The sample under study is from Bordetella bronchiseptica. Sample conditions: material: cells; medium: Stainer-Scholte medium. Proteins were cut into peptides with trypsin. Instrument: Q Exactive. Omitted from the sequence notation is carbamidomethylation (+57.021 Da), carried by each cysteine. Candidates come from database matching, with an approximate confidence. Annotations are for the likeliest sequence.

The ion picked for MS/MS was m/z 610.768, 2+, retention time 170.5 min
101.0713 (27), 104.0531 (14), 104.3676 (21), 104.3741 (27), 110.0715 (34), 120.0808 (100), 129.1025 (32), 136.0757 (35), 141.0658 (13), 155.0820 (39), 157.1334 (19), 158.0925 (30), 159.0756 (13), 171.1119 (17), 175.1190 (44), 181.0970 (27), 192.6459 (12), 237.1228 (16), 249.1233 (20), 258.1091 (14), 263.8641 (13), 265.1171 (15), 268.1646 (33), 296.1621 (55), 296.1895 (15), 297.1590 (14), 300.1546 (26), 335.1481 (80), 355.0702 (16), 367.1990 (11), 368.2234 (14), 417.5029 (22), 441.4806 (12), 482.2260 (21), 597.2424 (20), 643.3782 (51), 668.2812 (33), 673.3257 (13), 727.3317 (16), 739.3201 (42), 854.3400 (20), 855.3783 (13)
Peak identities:
| m/z | ion |
|---|---|
| 175.1190 | y1 +R |
| 335.1481 | y2 +C |
| 597.2424 | y4 +FD |
| 668.2812 | y5 +A |
| 739.3201 | y6 +A |
| 854.3400 | y7 +D |
| 296.1621 | b3 +[-17.0265]-QAL |
| 367.1990 | b4 +A |
| 482.2260 | b5 +D |
| 158.0925 | y1-NH3 |
| 155.0820 | a2 |
| 268.1646 | a3 |
| 258.1091 | int. ADA |
| 300.1546 | int. LAD |
| 101.0713 | imm. Q |
| 120.0808 | imm. F |
Proposed peptide: [-17.0265]-QALADAAFDCR (prob. 90%)
Mods: cyclisation to pyroglutamate on the N-terminus
Formula: C51H77N15O18S
Explained intensity: 54%
Bonds covered: 7 of 10
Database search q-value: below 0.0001